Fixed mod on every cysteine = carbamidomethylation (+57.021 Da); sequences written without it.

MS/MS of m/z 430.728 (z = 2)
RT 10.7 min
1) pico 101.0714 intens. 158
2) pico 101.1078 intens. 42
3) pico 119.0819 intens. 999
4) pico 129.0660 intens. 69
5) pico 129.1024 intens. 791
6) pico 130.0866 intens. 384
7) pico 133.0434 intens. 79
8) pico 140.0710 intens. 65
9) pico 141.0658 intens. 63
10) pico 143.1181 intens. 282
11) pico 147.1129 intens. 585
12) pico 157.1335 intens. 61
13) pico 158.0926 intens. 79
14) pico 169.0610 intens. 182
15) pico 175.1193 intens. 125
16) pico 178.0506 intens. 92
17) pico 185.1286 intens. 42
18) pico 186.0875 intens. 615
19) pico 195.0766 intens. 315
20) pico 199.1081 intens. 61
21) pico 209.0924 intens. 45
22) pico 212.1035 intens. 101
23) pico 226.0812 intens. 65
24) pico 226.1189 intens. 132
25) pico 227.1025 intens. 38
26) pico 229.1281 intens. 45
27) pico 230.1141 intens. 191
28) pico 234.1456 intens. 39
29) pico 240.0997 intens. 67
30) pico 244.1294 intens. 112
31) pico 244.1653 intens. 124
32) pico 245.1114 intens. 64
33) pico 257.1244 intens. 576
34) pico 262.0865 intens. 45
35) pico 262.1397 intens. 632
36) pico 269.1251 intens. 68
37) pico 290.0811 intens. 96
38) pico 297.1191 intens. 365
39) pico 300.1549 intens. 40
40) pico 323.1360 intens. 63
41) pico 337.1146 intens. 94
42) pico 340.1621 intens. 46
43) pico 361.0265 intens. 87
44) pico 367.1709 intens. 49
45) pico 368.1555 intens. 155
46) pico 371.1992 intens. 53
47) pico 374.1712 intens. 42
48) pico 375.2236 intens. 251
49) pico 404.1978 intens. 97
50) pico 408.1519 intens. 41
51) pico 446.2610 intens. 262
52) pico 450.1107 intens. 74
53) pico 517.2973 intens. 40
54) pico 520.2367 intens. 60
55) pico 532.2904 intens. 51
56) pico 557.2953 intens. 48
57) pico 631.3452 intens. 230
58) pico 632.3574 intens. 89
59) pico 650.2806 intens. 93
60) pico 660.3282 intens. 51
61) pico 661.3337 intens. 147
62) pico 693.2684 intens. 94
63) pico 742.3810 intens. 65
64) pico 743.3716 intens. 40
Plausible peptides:
- TQGQALDK: 90%
- TQNAAIDK: 5%
The evidence is split between these peptides.
Formula: C35H61N11O14
Matched intensity: 45%
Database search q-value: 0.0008
Organism: Drosophila melanogaster
Neutral mass: 859.441 Da
Residues whose order the peaks leave open: T1-Q2, G3-Q4
Fragment annotation under the best match: 101.0714 = imm(Q) | 101.1078 = imm(K) | 129.1024 = y(1)-H2O | 130.0866 = y(1)-NH3 | 147.1129 = y(1) | 212.1035 = b(2)-H2O | 230.1141 = b(2) | 244.1294 = y(2)-H2O | 245.1114 = y(2)-NH3 | 257.1244 = internal-GQA | 262.1397 = y(2) | 269.1251 = b(3)-H2O | 300.1549 = internal-ALD | 371.1992 = y(7)-H2O 2+ | 375.2236 = y(3) | 446.2610 = y(4) | 557.2953 = y(5)-NH3 | 631.3452 = y(6)

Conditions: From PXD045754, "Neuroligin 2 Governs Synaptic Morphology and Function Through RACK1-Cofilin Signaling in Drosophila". Taxonomy: Drosophila melanogaster. The sample: extract: affinity pull-down. Proteolysis was carried out with trypsin. Spectra from Q Exactive, fragmentation method HCD.